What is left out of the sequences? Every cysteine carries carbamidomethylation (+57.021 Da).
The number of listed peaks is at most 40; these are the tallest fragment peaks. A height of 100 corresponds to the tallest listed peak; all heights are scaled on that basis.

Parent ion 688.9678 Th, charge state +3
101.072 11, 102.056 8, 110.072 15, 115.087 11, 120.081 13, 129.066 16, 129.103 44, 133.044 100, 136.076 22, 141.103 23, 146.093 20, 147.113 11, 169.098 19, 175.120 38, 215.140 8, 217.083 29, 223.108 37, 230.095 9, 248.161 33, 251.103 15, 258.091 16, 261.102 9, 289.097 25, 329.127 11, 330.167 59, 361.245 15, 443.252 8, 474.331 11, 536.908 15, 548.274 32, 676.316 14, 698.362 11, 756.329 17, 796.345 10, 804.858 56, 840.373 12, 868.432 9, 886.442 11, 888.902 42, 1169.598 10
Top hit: AGCPAPCSCAGTLVDCGRR
Conf.: fairly high, 90%
Close rivals: n/a
Molecular formula: C79H133N29O28S4
Theoretical neutral mass: 2063.8758 Da
Explained intensity: 45%
Backbone bonds with an ion: 8 of 18
Taxon: Homo sapiens
Precursor neutral mass: 2063.882 Da
Stretches of unproven order: A1-G2, S8-D15, C16-R18
Ion assignments: 101.072 a2, 129.066 b2, 133.044 imm. C(cam), 175.120 y1, 261.102 a3, 289.097 b3, 329.127 internal CPA, 548.274 y4, 676.316 y12++, 756.329 y13++, 796.345 y14-NH3++, 804.858 y14++, 840.373 y15++, 888.902 y16++

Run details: The sample comes from Homo sapiens. Sample conditions: material: peripheral blood mononuclear cells; treatment: inflammatory stimulation; extract: nuclear proteins; method: Q Exactive LC-MS/MS. Precursors were fragmented using HCD.